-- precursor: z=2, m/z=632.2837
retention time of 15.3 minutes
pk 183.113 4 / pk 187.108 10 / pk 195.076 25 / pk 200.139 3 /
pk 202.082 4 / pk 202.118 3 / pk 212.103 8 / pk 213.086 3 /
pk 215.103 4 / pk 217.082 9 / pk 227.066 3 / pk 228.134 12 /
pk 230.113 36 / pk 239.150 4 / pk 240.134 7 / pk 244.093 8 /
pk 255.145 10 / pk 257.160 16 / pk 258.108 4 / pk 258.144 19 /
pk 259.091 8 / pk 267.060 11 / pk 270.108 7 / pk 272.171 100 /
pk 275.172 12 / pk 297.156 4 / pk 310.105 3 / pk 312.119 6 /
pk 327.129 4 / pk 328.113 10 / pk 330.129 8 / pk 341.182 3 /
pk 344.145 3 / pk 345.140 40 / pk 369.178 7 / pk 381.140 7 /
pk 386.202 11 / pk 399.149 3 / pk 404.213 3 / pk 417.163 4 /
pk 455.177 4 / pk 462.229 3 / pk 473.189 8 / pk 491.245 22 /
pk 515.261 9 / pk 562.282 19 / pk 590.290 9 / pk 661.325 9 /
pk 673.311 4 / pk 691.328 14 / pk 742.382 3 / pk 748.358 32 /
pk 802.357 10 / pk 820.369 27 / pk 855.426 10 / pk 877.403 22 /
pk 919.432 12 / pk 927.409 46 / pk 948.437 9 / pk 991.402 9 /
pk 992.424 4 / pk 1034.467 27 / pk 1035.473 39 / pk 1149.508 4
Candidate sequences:
1) TQDVEEASEQK - strong, 90%
Molecular formula: C50H82N14O24 | Calculated monoisotopic mass: 1262.5626 Da | Precursor mass error: -7.7 ppm | Bond coverage: 8 of 10 | Observed mass: 1262.553 Da | Order not fixed by the main ion series: T1-Q2, Q10-K11
Identified fragments: 275.17 y2+; 404.21 y3+; 491.25 y4+; 562.28 y5+; 691.33 y6+; 820.37 y7+; 919.43 y8+; 1034.47 y9+; 230.11 b2+; 345.14 b3+; 257.16 y2-H2O+; 258.14 y2-NH3+; 386.20 y3-H2O+; 673.31 y6-H2O+; 802.36 y7-H2O+; 212.10 b2-H2O+; 213.09 b2-NH3+; 327.13 b3-H2O+; 328.11 b3-NH3+; 202.12 a2+; 312.12 int EEA-H2O; 330.13 int EEA; 344.15 int DVE; 417.16 int EEAS; 473.19 int DVEE

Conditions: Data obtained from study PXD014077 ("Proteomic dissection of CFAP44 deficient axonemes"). Species sampled: Leishmania mexicana MHOM/GT/2001/U1103. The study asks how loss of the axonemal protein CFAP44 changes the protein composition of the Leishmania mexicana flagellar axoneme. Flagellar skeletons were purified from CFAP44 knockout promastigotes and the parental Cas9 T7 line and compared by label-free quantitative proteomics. Sample conditions: strain: MHOM/GT/2001/U1103 Cas9 T7; material: flagellar skeletons (axonemes) of promastigotes; genotype: parental (Cas9 T7); extract: detergent- and salt-insoluble flagellar skeleton fraction. Digest: trypsin. Peptides were fragmented with HCD and the spectra were recorded on Q Exactive.